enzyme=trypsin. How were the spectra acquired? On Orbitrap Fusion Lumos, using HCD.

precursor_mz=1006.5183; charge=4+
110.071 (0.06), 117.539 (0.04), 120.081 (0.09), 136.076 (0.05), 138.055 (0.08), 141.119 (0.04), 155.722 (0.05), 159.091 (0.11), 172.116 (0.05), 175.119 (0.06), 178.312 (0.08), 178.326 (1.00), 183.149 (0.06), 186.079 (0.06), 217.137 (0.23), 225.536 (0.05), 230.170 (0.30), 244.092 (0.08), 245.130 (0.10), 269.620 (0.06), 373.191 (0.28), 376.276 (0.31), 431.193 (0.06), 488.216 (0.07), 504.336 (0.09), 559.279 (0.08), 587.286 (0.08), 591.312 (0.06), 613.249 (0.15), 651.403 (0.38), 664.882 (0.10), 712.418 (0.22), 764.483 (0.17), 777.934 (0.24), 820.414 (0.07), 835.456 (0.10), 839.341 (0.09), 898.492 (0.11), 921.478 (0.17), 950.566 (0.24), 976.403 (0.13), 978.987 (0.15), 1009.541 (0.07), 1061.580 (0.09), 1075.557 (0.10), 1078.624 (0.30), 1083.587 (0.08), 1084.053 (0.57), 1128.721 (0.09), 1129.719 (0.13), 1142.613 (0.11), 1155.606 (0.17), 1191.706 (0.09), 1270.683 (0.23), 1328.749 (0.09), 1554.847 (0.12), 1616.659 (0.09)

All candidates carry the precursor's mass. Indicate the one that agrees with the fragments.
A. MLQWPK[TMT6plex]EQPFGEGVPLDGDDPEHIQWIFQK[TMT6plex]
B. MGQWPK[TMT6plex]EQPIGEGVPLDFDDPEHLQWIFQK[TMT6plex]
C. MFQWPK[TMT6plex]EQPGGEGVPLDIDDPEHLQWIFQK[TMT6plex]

Result: A, MLQWPK[TMT6plex]EQPFGEGVPLDGDDPEHIQWIFQK[TMT6plex].

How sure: very strong
Fragment annotation: [(1084.053, "y16++"), (651.403, "y3"), (376.276, "y1"), (230.170, "tag ion"), (1078.624, "y6"), (373.191, "b3"), (950.566, "y5"), (777.934, "y10++"), (1270.683, "b8"), (217.137, "a2"), (712.418, "int(PK[TMT6plex]EQ)"), (764.483, "y4"), (921.478, "y13++"), (1155.606, "y26+++"), (978.987, "y14++"), (613.249, "int(PLDGDD)"), (1554.847, "y10"), (159.091, "immonium W"), (1142.613, "b7"), (835.456, "y11++"), (245.130, "b2"), (664.882, "y8++"), (1075.557, "y16-NH3++"), (1328.749, "y8"), (504.336, "y2"), (1191.706, "y7"), (120.081, "immonium F"), (1061.580, "y6-NH3"), (559.279, "b4"), (244.092, "int(GEG)"), (587.286, "int(PFGEGV)"), (488.216, "int(PFGEG)"), (110.071, "immonium H"), (431.193, "int(PFGE)")]